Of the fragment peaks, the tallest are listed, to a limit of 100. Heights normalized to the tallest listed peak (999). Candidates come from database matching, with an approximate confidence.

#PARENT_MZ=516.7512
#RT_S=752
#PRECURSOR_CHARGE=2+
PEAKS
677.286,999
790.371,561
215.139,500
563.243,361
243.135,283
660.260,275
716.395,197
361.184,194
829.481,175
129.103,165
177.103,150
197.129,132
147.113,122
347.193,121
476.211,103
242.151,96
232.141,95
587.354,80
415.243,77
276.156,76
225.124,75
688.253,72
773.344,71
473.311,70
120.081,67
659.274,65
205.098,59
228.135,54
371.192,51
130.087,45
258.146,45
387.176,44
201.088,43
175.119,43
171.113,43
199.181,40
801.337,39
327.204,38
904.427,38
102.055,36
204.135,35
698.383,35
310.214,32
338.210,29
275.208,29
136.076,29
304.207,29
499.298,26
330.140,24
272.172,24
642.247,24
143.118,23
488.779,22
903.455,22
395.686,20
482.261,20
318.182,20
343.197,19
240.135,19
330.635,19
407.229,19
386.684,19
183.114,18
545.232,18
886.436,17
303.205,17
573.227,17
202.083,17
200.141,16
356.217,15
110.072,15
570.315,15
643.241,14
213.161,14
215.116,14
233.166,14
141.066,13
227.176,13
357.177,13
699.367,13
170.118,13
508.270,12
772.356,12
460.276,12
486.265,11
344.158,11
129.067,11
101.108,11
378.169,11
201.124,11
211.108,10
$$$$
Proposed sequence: ELINSDEGR (99%)
Formula: C41H69N13O18
Mass error: -0.5 ppm
Organism: Methanococcus maripaludis
Order not shown by the fragments: none
Assignments:
- 102.055: a1
- 175.119: y1
- 199.181: LI-CO internal
- 200.141: IN-CO internal
- 202.083: NS internal
- 215.116: y2-NH3
- 215.139: a2
- 225.124: b2-H2O
- 227.176: LI internal
- 228.135: IN internal
- 232.141: y2
- 243.135: b2
- 330.140: y6-H2O++
- 330.635: y6-NH3++
- 338.210: b3-H2O
- 344.158: y3-NH3
- 356.217: b3
- 361.184: y3
- 386.684: y7-H2O++
- 387.176: y7-NH3++
- 395.686: y7++
- 476.211: y4
- 545.232: y5-H2O
- 563.243: y5
- 659.274: y6-H2O
- 660.260: y6-NH3
- 677.286: y6
- 772.356: y7-H2O
- 773.344: y7-NH3
- 790.371: y7
- 886.436: y8-NH3
- 903.455: y8
Further peaks fit a co-eluting peptide: GFIENPTKK [z=2] - y1 147.113, b2 205.098, y2 275.208, b3 318.182, y4 473.311, y5 587.354, y6 716.395, y7 829.481

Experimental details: Species listed for the study: Nitratidesulfovibrio vulgaris str. Hildenborough and Methanococcus maripaludis S2. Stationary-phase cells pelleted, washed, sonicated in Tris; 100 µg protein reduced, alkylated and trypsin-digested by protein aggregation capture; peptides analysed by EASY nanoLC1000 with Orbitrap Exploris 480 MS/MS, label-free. Sample conditions: treatment: monoculture; material: whole cells; medium: CCMA medium, anaerobic, 37 °C; time: stationary phase. Digest: trypsin. Fragment spectra were generated by HCD and measured on Orbitrap Exploris 480.